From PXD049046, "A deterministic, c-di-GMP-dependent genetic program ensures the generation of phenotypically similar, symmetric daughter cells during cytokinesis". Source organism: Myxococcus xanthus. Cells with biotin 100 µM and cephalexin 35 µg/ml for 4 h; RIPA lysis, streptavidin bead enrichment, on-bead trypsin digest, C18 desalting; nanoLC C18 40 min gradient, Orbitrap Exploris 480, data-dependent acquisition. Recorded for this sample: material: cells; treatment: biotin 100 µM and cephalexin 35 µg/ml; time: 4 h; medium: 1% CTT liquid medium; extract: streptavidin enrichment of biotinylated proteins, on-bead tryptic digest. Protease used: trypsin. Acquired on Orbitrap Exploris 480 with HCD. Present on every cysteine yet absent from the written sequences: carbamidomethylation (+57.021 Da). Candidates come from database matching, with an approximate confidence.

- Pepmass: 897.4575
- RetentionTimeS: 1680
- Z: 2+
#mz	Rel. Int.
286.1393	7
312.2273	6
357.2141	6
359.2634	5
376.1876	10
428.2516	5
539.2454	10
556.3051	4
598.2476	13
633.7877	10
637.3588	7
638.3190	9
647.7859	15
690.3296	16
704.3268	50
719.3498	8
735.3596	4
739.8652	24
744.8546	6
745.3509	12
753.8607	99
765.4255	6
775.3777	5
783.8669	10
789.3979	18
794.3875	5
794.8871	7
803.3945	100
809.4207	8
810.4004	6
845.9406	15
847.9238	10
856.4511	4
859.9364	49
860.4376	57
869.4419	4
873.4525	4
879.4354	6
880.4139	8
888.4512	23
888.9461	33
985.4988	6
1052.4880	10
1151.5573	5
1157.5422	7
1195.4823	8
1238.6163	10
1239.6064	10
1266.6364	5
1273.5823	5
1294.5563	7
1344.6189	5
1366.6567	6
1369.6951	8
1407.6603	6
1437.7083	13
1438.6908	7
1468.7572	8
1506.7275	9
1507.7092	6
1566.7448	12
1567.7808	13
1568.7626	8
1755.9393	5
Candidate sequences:
#1 VKEAQSVNEGDVLVVLG and a potassium ion in place of a proton (+37.956 Da), position not fixed by the fragments, probability 0.90
Protein match: Acetyl-CoA carboxylase biotin carboxyl carrier protein subunit (BHS09_27985, Q1A7N3) | Protein positions: 54-70 | Protein's organism: Myxococcus xanthus | Observed mass: 1792.900 Da
Identified fragments: 312.2273 internal VLV, 357.2141 b3, 428.2516 b4, 556.3051 b5, 598.2476 b11^2, 647.7859 b12^2, 704.3268 b13^2, 744.8546 b14-18^2, 745.3509 b14-17^2, 753.8607 b14^2, 794.3875 b15-18^2, 794.8871 b15-17^2, 803.3945 b15^2, 809.4207 y8, 847.9238 y16^2, 856.4511 b8, 859.9364 b16^2, 860.4376 b16^2 iso1, 888.4512 prec-18^2, 888.9461 prec-17^2, 985.4988 b9, 1052.4880 y10, 1151.5573 y11, 1195.4823 b11, 1238.6163 y12, 1294.5563 b12, 1366.6567 y13, 1407.6603 b13, 1437.7083 y14, 1506.7275 b14, 1566.7448 y15